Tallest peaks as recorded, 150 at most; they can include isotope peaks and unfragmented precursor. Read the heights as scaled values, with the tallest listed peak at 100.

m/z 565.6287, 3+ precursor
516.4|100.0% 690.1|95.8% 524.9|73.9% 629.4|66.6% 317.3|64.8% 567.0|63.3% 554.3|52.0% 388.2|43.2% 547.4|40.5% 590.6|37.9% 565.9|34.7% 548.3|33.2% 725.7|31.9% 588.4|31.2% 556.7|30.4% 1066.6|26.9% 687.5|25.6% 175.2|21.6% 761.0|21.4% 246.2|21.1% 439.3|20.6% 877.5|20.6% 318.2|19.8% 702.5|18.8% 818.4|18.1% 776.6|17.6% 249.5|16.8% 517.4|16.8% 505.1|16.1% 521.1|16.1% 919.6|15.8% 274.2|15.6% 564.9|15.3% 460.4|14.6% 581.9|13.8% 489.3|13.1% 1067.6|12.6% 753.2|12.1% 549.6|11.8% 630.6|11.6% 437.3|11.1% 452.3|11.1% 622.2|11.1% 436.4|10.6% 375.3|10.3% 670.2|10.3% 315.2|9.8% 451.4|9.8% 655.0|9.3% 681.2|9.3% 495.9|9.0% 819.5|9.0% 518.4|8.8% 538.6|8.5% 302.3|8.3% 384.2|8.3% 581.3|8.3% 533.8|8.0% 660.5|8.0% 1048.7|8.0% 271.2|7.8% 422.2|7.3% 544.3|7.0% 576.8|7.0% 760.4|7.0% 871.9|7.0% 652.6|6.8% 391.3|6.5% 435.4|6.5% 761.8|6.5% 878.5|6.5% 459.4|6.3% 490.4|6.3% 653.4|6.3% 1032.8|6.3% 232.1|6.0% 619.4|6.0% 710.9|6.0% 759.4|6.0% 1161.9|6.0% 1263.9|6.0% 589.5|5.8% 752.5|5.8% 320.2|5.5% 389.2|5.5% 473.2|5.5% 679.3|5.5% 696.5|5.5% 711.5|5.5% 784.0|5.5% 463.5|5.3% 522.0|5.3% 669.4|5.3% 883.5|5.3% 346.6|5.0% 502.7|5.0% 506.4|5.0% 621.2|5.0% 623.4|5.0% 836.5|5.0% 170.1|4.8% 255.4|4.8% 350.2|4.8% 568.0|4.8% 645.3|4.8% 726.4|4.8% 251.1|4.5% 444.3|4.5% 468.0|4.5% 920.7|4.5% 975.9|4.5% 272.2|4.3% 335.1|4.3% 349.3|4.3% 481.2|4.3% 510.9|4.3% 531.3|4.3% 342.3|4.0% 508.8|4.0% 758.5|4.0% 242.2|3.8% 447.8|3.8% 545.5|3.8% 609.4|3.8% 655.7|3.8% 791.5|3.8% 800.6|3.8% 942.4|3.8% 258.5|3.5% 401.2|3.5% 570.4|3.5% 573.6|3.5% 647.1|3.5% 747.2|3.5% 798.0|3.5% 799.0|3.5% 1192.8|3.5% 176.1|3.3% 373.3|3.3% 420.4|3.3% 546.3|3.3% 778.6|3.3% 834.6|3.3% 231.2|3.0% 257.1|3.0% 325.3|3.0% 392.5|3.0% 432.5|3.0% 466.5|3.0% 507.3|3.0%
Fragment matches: 175.2 = y1; 246.2 = y2; 317.3 = y3; 388.2 = y4; 516.4 = y5; 629.4 = y6; 315.2 = y6++; 776.6 = y7; 877.5 = y8; 439.3 = y8++; 505.1 = y9++; 554.3 = y10++; 274.2 = b2; 373.3 = b3; 588.4 = b5; 687.5 = b6; 818.4 = b7; 1066.6 = b9; 533.8 = b9++; 590.6 = b10++; 690.1 = b12++; 725.7 = b13++; 761.0 = b14++; 495.9 = y9-H2O++; 702.5 = y13-H2O++; 669.4 = b6-H2O; 451.4 = b8-H2O++; 524.9 = b9-H2O++; 581.3 = b10-H2O++; 460.4 = b4 or b8++; 389.2 = y4 13C; 517.4 = y5 13C; 589.5 = b5 13C; 630.6 = y6 13C; 819.5 = b7 13C; 878.5 = y8 13C; 1067.6 = b9 13C
ID: WSVSQVMTFLQAAAR
Conf.: 0.99
Mass error: +1.9 ppm
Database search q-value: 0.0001
Observed mass: 1693.864 Da

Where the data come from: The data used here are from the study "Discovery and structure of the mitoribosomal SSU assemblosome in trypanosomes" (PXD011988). The sample was prepared from Trypanosoma brucei brucei TREU927. Conditions of this sample: strain: TREU927; material: affinity-purified mitoribosomal small subunit assembly intermediate. The sample was digested using trypsin. For these measurements the instrument was LTQ Orbitrap Elite. The fragment scans are low resolution (about ±0.5 m/z).